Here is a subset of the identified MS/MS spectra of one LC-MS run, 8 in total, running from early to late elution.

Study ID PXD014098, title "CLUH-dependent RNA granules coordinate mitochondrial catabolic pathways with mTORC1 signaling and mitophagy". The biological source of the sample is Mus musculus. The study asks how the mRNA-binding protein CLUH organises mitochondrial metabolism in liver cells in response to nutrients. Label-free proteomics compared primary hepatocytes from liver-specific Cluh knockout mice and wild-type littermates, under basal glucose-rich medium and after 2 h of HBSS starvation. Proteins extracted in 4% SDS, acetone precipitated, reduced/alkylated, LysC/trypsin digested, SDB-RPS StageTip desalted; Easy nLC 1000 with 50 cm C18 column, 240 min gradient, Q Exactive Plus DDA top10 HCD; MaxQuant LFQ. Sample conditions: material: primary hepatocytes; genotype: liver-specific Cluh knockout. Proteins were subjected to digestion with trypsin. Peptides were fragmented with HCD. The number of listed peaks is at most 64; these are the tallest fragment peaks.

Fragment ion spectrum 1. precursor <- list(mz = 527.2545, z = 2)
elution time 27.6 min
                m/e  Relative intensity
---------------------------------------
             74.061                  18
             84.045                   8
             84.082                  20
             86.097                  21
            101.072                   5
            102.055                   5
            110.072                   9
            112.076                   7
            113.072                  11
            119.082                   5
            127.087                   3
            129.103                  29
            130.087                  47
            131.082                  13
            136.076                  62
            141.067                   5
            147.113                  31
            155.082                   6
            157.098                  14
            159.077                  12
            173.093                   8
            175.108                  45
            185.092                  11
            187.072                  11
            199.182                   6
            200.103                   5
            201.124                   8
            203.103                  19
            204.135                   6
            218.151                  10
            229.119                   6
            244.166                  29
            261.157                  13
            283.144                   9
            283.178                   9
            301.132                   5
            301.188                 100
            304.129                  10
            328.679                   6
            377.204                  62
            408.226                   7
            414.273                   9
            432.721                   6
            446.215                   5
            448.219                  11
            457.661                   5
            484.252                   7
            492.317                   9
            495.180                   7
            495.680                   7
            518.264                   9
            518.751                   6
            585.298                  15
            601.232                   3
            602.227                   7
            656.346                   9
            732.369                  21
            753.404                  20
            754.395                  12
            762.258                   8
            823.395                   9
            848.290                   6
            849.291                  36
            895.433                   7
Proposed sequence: GTYFTHEAK, 0.99
Error: +1.6 ppm; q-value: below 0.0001; Measured neutral mass: 1052.494 Da
Peak assignments: Imm-T 74.061; Imm-E-H2O 84.045; Imm-K-NH3 84.082; Imm-E 102.055; Imm-H 110.072; y1-H2O 129.103; y1-NH3 130.087; a2 131.082; Imm-Y 136.076; b2-H2O 141.067; y1 147.113; b2 159.077; y2-NH3 201.124; y2 218.151; b3-H2O 304.129; y7^2 448.219; y4 484.252; y5 585.298; y6 732.369; y7 895.433

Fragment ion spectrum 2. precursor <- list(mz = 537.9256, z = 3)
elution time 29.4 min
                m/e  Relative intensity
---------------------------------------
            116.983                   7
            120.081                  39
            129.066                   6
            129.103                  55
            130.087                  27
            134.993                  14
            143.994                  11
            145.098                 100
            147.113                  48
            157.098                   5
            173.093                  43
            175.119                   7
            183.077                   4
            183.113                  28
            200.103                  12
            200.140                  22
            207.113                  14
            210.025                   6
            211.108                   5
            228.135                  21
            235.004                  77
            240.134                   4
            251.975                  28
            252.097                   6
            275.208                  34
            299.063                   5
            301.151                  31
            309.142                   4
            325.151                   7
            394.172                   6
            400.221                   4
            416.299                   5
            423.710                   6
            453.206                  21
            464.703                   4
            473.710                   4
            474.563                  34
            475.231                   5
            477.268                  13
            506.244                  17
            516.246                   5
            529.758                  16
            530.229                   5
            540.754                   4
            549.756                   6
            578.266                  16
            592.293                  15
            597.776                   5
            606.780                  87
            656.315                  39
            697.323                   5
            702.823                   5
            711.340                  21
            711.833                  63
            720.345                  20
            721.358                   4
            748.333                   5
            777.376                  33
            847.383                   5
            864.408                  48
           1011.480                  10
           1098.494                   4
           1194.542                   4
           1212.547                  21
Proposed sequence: TAQVGGSFSGQDSDKK, 0.99
Error: +0.8 ppm; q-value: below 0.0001; Measured neutral mass: 1610.755 Da
Peak assignments: Imm-F 120.081; y1-H2O 129.103; y1-NH3 130.087; a2 145.098; y1 147.113; int. VG 157.098; b2 173.093; int. AQ 200.103; int. QV-CO 200.140; int. QV 228.135; y2 275.208; b3 301.151; b4 400.221; y4 477.268; y9^2 506.244; y10-H2O^2 540.754; y10^2 549.756; y11^2 578.266; y5 592.293; y12-H2O^2 597.776; y12^2 606.780; y13^2 656.315; y14-H2O^2 711.340; y14-NH3^2 711.833; y6 720.345; y7 777.376; y8-NH3 847.383; y8 864.408; y9 1011.480; y10 1098.494; y12-H2O 1194.542; y12 1212.547

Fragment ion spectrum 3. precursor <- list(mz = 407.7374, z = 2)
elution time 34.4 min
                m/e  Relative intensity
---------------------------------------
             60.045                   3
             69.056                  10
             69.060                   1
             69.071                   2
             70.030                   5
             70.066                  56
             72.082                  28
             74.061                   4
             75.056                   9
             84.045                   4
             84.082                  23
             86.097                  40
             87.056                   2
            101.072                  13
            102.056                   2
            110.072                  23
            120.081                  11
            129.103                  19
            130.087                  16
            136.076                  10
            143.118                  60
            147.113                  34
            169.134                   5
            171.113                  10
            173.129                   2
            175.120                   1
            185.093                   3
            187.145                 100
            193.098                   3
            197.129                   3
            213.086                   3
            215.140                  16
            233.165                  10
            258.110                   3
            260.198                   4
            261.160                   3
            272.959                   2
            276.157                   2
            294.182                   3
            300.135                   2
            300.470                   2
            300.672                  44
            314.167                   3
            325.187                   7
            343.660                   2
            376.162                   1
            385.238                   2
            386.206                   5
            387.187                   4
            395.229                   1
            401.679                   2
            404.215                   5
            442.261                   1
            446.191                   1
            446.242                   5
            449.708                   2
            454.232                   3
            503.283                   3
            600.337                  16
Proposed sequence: TLPVQEK, 0.99
Error: +0.8 ppm; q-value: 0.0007; Measured neutral mass: 813.460 Da
Peak assignments: Imm-P 70.066; Imm-V 72.082; a1 74.061; Imm-E-H2O 84.045; Imm-K-NH3 84.082; Imm-L/I 86.097; Imm-Q 101.072; Imm-E 102.056; y1-H2O 129.103; y1-NH3 130.087; y1 147.113; a2 187.145; b2-H2O 197.129; b2 215.140; int. QE 258.110; y2 276.157; b3-H2O 294.182; y5^2 300.672; int. PVQ 325.187; y3-H2O 386.206; y3-NH3 387.187; y3 404.215; int. PVQE 454.232; y4 503.283; y5 600.337

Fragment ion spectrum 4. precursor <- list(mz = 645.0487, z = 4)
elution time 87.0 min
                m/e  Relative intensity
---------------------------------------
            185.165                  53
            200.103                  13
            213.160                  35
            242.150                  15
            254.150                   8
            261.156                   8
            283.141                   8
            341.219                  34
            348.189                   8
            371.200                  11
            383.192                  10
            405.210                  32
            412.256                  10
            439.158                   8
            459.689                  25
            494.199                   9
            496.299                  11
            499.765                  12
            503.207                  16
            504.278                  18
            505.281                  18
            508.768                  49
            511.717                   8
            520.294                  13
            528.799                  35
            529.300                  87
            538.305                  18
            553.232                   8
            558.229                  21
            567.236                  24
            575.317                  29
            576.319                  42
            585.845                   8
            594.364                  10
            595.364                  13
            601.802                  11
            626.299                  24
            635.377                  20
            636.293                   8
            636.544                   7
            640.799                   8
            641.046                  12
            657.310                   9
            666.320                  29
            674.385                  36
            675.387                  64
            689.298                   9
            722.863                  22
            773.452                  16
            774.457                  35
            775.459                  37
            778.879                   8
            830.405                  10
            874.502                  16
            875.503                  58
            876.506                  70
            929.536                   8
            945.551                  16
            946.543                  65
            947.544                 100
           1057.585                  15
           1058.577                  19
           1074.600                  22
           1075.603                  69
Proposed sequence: [+42.0106]-SGDHLHNDSQIEADFRLNDSHK, 0.90
Error: +0.7 ppm; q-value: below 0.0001; Measured neutral mass: 2576.166 Da
Peak assignments: y3 371.200; b4 439.158; b8^2 459.689; b9-H2O^2 494.199; y8-H2O^2 499.765; b9^2 503.207; y8^2 508.768; b10-H2O^2 558.229; b10^2 567.236; y10^2 601.802; prec-NH3^4 640.799; prec-NH3^4 M+1 641.046; y11-H2O^2 657.310; y11^2 666.320; b6 689.298; y12^2 722.863; y14^2 830.405

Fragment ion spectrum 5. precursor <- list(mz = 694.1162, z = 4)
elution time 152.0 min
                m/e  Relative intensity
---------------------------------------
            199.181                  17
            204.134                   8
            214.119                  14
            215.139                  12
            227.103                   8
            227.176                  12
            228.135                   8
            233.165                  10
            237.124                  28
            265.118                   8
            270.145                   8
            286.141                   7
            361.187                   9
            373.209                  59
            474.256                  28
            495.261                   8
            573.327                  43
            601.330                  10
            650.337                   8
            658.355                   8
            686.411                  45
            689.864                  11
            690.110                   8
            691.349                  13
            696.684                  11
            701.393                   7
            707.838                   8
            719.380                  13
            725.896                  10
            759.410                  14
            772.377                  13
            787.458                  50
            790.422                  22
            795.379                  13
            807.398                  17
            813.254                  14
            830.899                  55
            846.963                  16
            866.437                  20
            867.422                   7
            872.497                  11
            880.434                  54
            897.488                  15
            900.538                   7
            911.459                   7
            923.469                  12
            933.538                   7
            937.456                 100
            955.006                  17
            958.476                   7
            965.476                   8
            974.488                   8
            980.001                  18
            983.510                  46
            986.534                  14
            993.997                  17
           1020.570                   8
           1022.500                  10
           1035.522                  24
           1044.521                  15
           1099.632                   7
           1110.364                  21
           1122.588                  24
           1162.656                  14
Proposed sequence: TIRSEGYFGMYRGAAVNLTLVTPEK, 0.90
Error: +3.2 ppm; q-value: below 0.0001; Measured neutral mass: 2772.436 Da
Peak assignments: int. VN 214.119; b2 215.139; int. PE 227.103; int. NL 228.135; y3 373.209; y4 474.256; y5 573.327; y6 686.411; prec-NH3^4 689.864; prec-NH3^4 M+1 690.110; b19^3 696.684; y7 787.458; b14^2 795.379; b7 807.398; b15^2 830.899; b16^2 880.434; y8 900.538; b17^2 937.456; b18^2 993.997; b19-H2O^2 1035.522; b19^2 1044.521

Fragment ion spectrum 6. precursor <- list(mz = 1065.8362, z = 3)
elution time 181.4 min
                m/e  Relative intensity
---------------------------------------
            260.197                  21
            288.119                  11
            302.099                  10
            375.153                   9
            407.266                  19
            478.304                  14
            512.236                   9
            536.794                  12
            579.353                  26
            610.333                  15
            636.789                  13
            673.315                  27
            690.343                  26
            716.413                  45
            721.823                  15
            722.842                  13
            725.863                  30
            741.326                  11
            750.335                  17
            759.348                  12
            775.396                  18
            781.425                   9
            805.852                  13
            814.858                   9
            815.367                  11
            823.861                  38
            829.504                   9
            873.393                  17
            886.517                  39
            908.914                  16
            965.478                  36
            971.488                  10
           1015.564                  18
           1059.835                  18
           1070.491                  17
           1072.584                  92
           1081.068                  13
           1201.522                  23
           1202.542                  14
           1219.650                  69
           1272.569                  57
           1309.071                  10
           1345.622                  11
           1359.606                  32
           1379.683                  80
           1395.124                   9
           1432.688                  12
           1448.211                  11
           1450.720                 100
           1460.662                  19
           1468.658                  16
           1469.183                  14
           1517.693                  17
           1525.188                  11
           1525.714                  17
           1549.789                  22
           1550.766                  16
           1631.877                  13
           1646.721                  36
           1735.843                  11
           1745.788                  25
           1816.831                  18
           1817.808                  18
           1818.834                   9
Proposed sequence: DADPILRC[+57.0215]EMASTGEVAC[+57.0215]FGEGIHTAFLK, 0.99
Error: +1.0 ppm; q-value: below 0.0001; Measured neutral mass: 3194.487 Da
Peak assignments: y2 260.197; int. TGE 288.119; b3 302.099; int. STGE 375.153; y3 407.266; y4 478.304; b5 512.236; y10^2 536.794; y5 579.353; y11^2 610.333; b11^2 636.789; y12^2 690.343; y6 716.413; b13-H2O^2 721.823; y13^2 725.863; b14-H2O^2 750.335; b14^2 759.348; y14^2 775.396; b7 781.425; b15-H2O^2 814.858; b15-H2O^2 M+1 815.367; b15^2 823.861; y7 829.504; b16^2 873.393; y8 886.517; b17^2 908.914; y26^3 965.478; y9 1015.564; prec-H2O^3 1059.835; b9 1070.491; y10 1072.584; b10 1201.522; y11 1219.650; b11 1272.569; b24^2 1309.071; b12 1359.606; y12 1379.683; b26^2 1395.124; y13-H2O 1432.688; y13 1450.720; b13 1460.662; b27^2 1468.658; b14 1517.693; b28^2 1525.188; y14 1549.789; b15 1646.721; y16 1735.843; b16 1745.788; b17 1816.831

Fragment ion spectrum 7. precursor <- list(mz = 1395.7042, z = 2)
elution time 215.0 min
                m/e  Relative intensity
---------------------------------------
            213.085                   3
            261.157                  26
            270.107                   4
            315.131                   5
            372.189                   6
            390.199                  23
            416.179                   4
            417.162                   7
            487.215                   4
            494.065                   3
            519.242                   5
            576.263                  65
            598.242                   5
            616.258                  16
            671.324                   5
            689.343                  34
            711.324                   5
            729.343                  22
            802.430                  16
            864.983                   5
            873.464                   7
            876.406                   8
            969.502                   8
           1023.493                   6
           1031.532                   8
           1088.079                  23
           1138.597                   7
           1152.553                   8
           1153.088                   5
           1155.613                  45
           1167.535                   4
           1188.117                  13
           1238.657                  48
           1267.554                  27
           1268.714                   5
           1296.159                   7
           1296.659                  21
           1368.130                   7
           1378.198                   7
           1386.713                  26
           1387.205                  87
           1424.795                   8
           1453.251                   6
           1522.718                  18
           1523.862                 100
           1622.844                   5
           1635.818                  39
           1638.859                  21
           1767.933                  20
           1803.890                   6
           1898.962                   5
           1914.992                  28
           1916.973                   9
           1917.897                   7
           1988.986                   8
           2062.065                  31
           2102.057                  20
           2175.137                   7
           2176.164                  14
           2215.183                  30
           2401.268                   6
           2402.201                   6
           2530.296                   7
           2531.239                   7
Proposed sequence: AQDTAELFFEDVRLPANALLGEENK, 0.99
Error: +2.4 ppm; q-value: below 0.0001; Measured neutral mass: 2789.394 Da
Peak assignments: y2 261.157; b3 315.131; y3-H2O 372.189; y3 390.199; b4 416.179; int. DTAE 417.162; b5 487.215; y4 519.242; y5 576.263; b6-H2O 598.242; b6 616.258; y6 689.343; b7-H2O 711.324; b7 729.343; y7 802.430; y8 873.464; b8 876.406; y9-H2O 969.502; b9 1023.493; y18^2 1031.532; y19^2 1088.079; y11 1155.613; y21^2 1188.117; y22^2 1238.657; b11 1267.554; y23^2 1296.159; prec-H2O^2 1386.713; prec-NH3^2 1387.205; y13 1424.795; b13 1522.718; y14 1523.862; b14 1635.818; y15 1638.859; y16 1767.933; b16 1803.890; y17 1914.992; b18 1988.986; y18 2062.065; b19 2102.057; y19 2175.137

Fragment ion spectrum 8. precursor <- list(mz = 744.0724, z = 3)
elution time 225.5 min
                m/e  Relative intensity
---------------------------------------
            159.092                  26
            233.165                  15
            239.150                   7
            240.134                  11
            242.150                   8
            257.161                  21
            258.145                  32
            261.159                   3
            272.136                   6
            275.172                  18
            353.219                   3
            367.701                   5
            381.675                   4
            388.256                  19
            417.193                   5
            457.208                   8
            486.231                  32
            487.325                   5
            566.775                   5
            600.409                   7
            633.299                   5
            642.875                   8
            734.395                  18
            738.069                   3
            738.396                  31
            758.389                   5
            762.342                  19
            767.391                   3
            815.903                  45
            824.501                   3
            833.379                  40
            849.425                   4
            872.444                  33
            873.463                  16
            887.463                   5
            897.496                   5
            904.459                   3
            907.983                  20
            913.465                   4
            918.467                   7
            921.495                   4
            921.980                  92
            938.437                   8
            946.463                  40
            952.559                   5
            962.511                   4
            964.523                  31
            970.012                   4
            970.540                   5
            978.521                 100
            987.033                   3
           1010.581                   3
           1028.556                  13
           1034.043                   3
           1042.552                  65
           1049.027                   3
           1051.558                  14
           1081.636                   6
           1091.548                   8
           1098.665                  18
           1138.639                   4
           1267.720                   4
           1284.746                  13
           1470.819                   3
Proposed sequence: RDVDFEAIWGAVRDIVLQK, 0.99
Error: +2.1 ppm; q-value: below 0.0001; Measured neutral mass: 2229.195 Da
Peak assignments: Imm-W 159.092; int. LQ 242.150; y2-H2O 257.161; y2-NH3 258.145; b2 272.136; y2 275.172; b6^2 381.675; y3 388.256; b7^2 417.193; b4 486.231; y4 487.325; b9^2 566.775; y5 600.409; b5 633.299; y11^2 642.875; prec-H2O^3 738.069; prec-NH3^3 738.396; b13^2 758.389; b6 762.342; b14^2 815.903; b7 833.379; b15^2 872.444; b16-NH3^2 913.465; a8 918.467; y16-H2O^2 921.495; b16^2 921.980; b8 946.463; b17-NH3^2 970.012; b17^2 978.521; y18-H2O^2 1028.556; b18-NH3^2 1034.043; b18^2 1042.552; y10-NH3 1081.636; y10 1098.665; y11-NH3 1267.720; y11 1284.746
Probable second peptide in the scan: FLSDWILHGEPPFDLIELDPNRYGK/4 at m/z 743.63, with b2 261.159; y6 734.395; y7 849.425; y8 962.511; y9 1091.548